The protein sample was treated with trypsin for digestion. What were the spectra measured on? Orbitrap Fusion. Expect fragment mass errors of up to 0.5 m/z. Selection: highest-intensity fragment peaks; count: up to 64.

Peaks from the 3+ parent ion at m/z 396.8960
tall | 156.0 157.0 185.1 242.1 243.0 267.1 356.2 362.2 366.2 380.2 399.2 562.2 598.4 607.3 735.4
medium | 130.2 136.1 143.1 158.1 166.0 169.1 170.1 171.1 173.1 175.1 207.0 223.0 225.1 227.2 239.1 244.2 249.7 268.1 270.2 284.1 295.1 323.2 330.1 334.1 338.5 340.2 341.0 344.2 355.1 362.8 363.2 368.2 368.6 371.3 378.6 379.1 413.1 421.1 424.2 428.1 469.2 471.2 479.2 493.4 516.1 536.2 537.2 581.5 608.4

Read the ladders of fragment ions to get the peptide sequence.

Precursor m/z 396.8960 at 3+ works out to 1187.666 Da neutral mass.

y series, read from the C-terminus, beginning at water plus a proton (19.018):
y1 156.0: +137.0 = H
y2 243.0: +87.0 = S
y3 356.2: +113.2 = L/I
y4 469.2: +113.0 = L/I
y5 598.4: +129.2 = E
y6 735.4: +137.0 = H
Last y ion to whole peptide (MH+): 453.3 = a gap (residues unknown)

b fragments, read from the N-terminus, starting with one proton (1.007):
b2 185.1: +184.1 = a mass that would fit A + L/I, or P + S
b3 242.1: +57.0 = G

From b 242.1, y 735.4 and the neutral mass: 212.2 = a mass that would fit D + P, or L/I + V

So far the sequence reads <gap 184.1>G<gap 212.2>HELLSH, with masses in place of the unread parts. Read L as L or I.

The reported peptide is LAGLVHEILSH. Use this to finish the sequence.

184.1: LA, 184.121 by calculation
212.2: LV, 212.152 by calculation
The peptide's calculated mass is 1187.666 Da.

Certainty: firm, 99%
Ion assignments: 156.0 is y1, 243.0 is y2, 185.1 is b2, 356.2 is y3, 735.4 is y6, 598.4 is y5, 242.1 is b3, 368.2 is y6^2, 469.2 is y4